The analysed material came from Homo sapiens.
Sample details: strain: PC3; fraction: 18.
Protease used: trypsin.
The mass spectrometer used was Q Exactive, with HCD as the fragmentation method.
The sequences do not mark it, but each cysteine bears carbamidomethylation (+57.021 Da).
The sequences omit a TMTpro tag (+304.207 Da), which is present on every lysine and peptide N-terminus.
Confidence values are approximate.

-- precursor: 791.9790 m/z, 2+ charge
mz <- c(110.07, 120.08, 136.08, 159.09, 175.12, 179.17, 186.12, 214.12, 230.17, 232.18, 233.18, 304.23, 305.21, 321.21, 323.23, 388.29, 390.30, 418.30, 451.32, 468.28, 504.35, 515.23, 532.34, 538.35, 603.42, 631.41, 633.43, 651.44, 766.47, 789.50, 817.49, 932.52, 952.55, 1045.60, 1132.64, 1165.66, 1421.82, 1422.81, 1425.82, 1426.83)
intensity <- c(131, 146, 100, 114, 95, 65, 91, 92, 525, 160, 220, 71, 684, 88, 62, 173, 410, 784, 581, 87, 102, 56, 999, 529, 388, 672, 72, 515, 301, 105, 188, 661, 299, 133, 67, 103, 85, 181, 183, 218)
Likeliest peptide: LNVWDLSK (confidence 0.99)
Elemental formula: C61[13C]14H121N13[15N]4O19; Mass error: +3.7 ppm; Intensity explained: 75%; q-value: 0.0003; Order not shown by the fragments: none
Explained peaks:
159.09,imm(W)
186.12,int. NV-28
214.12,int. NV
305.21,cleaved tag
390.30,a1
418.30,b1
451.32,y1
504.35,a2
515.23,int. NVWD
532.34,b2
538.35,y2
603.42,a3
631.41,b3
633.43,y3-18
651.44,y3
766.47,y4
789.50,a4
817.49,b4
932.52,b5
952.55,y5
1045.60,b6
1132.64,b7
1165.66,y7